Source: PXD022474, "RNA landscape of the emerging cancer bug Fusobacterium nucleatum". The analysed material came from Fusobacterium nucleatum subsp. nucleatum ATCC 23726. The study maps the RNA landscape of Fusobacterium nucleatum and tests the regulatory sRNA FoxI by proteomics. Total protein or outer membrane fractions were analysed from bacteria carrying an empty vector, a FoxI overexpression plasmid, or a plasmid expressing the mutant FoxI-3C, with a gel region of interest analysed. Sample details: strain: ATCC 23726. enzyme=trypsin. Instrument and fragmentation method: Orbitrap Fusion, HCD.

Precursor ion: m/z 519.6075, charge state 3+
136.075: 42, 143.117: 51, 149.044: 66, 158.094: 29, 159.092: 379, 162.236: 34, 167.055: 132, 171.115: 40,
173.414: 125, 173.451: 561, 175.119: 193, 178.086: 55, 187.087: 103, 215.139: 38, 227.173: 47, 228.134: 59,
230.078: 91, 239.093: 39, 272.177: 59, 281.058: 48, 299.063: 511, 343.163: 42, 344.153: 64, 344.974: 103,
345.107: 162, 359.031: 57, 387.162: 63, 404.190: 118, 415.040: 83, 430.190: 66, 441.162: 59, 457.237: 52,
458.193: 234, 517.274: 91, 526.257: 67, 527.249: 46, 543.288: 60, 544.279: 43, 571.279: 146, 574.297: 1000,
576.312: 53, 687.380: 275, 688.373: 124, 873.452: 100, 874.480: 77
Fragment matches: 175.119: y(1) +R; 404.190: y(3) +ND; 517.274: y(4) +I; 574.297: y(5) +G; 687.380: y(6) +I; 873.452: y(7) +W; 228.134: b(2) +IN; 343.163: b(3) +D; 458.193: b(4) +D; 571.279: b(5) +I; 158.094: y(1)-NH3; 387.162: y(3)-NH3; 441.162: b(4)-NH3; 143.117: internal IG-CO; 171.115: internal IG; 230.078: internal ND; 345.107: internal NDD; 159.092: imm(W)
Best hit: INDDIIWIGINDR (0.99)
Theoretical neutral mass: 1555.7995 Da
Error: +0.8 ppm
Bonds covered: 10 of 12
Residues the ladder does not order: I1-N2, N11-D12